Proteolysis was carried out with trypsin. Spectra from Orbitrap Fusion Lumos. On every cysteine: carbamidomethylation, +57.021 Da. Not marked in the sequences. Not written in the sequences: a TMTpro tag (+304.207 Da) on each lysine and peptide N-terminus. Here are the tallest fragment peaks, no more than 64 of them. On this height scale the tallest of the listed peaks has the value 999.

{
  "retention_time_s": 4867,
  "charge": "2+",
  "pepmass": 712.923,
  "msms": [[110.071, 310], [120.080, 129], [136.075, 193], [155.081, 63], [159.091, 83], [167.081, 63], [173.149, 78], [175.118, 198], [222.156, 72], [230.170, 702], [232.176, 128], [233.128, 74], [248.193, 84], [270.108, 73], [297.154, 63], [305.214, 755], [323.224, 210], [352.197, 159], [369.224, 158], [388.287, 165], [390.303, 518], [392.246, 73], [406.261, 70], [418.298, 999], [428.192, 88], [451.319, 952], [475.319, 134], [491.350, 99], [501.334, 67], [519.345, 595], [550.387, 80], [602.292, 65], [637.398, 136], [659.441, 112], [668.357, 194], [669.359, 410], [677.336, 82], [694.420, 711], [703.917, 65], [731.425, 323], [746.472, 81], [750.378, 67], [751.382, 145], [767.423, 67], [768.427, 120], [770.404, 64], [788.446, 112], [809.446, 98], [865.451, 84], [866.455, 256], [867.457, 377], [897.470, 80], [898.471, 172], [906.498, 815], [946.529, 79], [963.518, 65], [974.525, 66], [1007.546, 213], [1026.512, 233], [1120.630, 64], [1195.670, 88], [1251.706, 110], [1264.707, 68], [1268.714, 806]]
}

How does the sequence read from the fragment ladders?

Charge 2+ and m/z 712.923 put the neutral mass of the precursor at 1423.831 Da.

From the C-terminus, the y series, with water plus one proton (19.018) as its origin:
y1 451.319: +432.301 = K(+304.21)
y2 637.398: +186.079 = W
y3 694.420: +57.022 = G
y4 809.446: +115.026 = maybe D
y5 906.498: +97.052 = P
y6 1007.546: +101.048 = T
Delta (MH+ - last y): 417.29 = L/I with the terminal +304.21

b series | from N-terminus | start H+ (1.007):
b1 418.298: +417.291 = L/I with the terminal +304.21
b2 519.345: +101.047 = T
b4 731.425: +212.080 = a gap that fits D + P (order open)
b5 788.446: +57.021 = G
b6 974.525: +186.079 = W
The gap from the last b ion to the whole peptide (MH+, less water) is 432.30, which corresponds to K(+304.21)

The steps fix LTP(115.026 Da)GWK, where a mass stands for residues that they leave open. L = Leu or Ile.

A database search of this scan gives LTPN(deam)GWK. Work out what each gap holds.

115.026: N(deam), 115.027 by calculation
Peptide mass: 1423.832 Da (calculated).

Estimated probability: 0.99
Assignments: 159.091 = Imm-W, 270.108 = internal-PN(deam)G, 305.214 = cleaved tag, 390.303 = a1, 418.298 = b1, 451.319 = y1, 491.350 = a2, 501.334 = b2-H2O, 519.345 = b2, 637.398 = y2, 694.420 = y3, 703.917 = parent-H2O++, 731.425 = b4, 788.446 = b5, 809.446 = y4, 906.498 = y5, 946.529 = a6, 974.525 = b6, 1007.546 = y6